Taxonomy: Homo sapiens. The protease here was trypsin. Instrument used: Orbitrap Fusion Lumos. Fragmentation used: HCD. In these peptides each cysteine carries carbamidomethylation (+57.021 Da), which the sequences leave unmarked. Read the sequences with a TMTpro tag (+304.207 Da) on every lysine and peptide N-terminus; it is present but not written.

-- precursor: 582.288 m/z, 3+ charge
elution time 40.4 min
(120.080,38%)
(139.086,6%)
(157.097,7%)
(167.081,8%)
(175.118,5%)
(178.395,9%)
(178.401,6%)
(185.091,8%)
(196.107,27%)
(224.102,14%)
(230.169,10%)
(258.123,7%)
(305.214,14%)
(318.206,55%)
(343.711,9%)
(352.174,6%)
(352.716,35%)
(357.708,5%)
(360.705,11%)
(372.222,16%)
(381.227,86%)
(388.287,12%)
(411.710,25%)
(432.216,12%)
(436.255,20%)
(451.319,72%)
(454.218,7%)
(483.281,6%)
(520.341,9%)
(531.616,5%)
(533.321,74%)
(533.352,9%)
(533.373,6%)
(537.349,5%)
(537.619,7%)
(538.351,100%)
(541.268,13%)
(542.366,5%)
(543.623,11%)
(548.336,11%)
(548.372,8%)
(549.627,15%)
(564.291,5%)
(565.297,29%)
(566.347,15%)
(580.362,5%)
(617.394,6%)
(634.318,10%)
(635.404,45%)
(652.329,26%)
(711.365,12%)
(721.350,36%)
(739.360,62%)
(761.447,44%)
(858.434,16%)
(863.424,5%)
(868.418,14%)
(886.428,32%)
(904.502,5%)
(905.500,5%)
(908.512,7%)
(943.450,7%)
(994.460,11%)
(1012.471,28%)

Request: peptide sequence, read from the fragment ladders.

The precursor appears at m/z 582.288 with charge 3+; its neutral mass is 1743.842 Da.

y-ion series, C-terminus onward, starting at 19.018 (water plus a proton):
y1 451.319: +432.301 = K(+304.21)
y2 538.351: +87.032 = S
y3 635.404: +97.053 = P
From: last y ion; to: whole peptide (MH+); difference: 1109.45 = an unread stretch

b series, read from the N-terminus, beginning at a proton (1.007):
b1 436.255: +435.248 = M with the terminal +304.21
b2 565.297: +129.042 = E
b3 652.329: +87.032 = S
b4 739.360: +87.031 = S
b5 886.428: +147.068 = F
b6 943.450: +57.022 = G

b 943.450 plus y 635.404 differs from the neutral mass plus two protons by 167.00 = S(+79.97)

The spectrum is assigned to MESSFGS(ph)PSK, calculated mass 1743.840 Da.

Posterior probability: 0.99
Fragment ions: [(120.080, "immonium F"), (157.097, "internal PS-CO"), (167.081, "internal PS-H2O"), (185.091, "internal PS"), (305.214, "intact tag"), (318.206, "y3++"), (352.716, "y4-H3PO4++"), (381.227, "y5-H3PO4++"), (436.255, "b1"), (451.319, "y1"), (520.341, "y2-H2O"), (538.351, "y2"), (549.627, "precursor-H3PO4+++"), (565.297, "b2"), (617.394, "y3-H2O"), (634.318, "b3-H2O"), (635.404, "y3"), (652.329, "b3"), (711.365, "a4"), (721.350, "b4-H2O"), (739.360, "b4"), (761.447, "y5-H3PO4"), (858.434, "a5"), (868.418, "b5-H2O"), (886.428, "b5"), (908.512, "y6-H3PO4"), (943.450, "b6"), (1012.471, "b7-H3PO4")]